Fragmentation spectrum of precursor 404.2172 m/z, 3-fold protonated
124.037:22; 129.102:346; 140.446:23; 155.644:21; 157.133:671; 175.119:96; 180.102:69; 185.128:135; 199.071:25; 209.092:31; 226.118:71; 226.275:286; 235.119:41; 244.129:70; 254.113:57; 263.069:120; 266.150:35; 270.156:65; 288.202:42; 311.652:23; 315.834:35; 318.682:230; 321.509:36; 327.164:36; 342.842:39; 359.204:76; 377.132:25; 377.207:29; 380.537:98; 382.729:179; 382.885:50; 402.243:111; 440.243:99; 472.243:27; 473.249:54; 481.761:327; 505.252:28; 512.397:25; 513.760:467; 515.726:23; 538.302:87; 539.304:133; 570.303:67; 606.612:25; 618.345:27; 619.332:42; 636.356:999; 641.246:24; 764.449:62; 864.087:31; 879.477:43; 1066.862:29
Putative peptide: ALM[Oxidation]DKPHNIR
Probability: 99%
Not ruled out: none found
PTMs: oxidation on M3
Calculated monoisotopic mass: 1209.6288 Da
Intensity explained: 74%
Bonds covered: 9 of 9
Protein match: Elongation factor Tu, chloroplastic (CHLRE_12g516200v5, A8JHX9)
Protein positions: 11-20
Neutral mass: 1209.630 Da
Stretches of unproven order: none
Identified fragments: 175.119 = y1; 288.202 = y2; 402.243 = y3; 539.304 = y4; 270.156 = y4^2; 636.356 = y5; 318.682 = y5^2; 764.449 = y6; 382.729 = y6^2; 879.477 = y7; 440.243 = y7^2; 513.760 = y8^2; 342.842 = y8^3; 570.303 = y9^2; 380.537 = y9^3; 185.128 = b2; 619.332 = y5-NH3; 481.761 = y8-CH4SO^2; 538.302 = y9-CH4SO^2; 157.133 = a2; 382.885 = parent-CH4SO^3; 235.119 = PH internal; 244.129 = DK internal; 263.069 = M[Oxidation]D internal

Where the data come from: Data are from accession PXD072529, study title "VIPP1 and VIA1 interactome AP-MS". The study covers Synechocystis sp. PCC 6803 and Chlamydomonas reinhardtii. Recorded for this sample: extract: co-immunoprecipitation eluate, in-gel trypsin digest. Proteins were proteolysed with trypsin. Dissociation method: HCD.